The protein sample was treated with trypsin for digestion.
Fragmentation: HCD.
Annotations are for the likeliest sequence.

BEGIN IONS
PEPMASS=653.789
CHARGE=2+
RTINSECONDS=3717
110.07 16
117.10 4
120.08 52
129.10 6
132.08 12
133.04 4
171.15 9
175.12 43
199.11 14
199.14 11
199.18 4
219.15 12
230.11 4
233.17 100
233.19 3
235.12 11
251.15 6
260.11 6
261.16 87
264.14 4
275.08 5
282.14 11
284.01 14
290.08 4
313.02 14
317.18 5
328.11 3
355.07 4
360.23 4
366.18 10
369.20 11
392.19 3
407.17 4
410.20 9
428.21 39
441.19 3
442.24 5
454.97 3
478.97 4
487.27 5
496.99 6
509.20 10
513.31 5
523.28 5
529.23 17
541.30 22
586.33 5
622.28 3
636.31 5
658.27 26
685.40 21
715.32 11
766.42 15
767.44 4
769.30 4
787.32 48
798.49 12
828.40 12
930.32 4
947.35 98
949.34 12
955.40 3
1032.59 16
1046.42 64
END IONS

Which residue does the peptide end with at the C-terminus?
R (arginine).

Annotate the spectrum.
y_1+ 175.12, y_3+ 369.20, y_4+ 529.23, y_5+ 658.27, y_6+ 787.32, y_7+ 947.35, y_8+ 1046.42, b_2+ 261.16, b_3+ 360.23, y_7-NH3+ 930.32, a_2+ 233.17, int VC(cam) 260.11, int C(cam)E 290.08, int FVC(cam) 407.17, Imm-H 110.07, Imm-F 120.08, Imm-C(cam) 133.04

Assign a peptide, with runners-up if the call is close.
1) LFVC(cam)EEC(cam)GHR (confidence 0.99)

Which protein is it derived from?
Zinc finger and BTB domain-containing protein 48 (ZBTB48, P10074), residues 435 to 444.

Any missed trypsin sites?
No site was missed.

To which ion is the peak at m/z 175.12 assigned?
The ion observed at m/z 175.12 is y_1+. It represents the last residue (R), charge 1+.